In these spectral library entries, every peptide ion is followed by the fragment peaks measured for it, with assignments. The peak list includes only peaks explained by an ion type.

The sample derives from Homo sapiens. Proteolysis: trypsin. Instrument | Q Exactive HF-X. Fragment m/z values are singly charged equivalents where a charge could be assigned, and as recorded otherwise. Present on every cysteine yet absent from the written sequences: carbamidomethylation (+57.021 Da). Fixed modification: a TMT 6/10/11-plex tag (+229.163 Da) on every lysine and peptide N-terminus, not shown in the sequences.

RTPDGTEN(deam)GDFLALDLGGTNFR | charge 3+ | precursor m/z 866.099
120.081;0.11 [immonium F]
175.119;0.06 [y_1]
230.170;0.12 [cleaved tag]
594.300;0.04 [y_5]
651.321;0.21 [y_6]
699.399;0.29 [b_4]
764.405;0.37 [y_7]
879.432;0.22 [y_8]
958.515;0.05 [a_7]
986.512;0.11 [b_7]
992.516;0.18 [y_9]
1063.554;0.24 [y_10]
1101.538;0.53 [b_8]
1158.561;0.03 [b_9]
1176.641;0.05 [y_11]
1255.574;0.05 [b_10-H2O]
1273.587;1.00 [b_10]
1392.660;0.09 [a_11]
1420.656;0.33 [b_11]
1533.740;0.21 [b_12]
1832.886;0.10 [b_15]
Match confidence: 0.98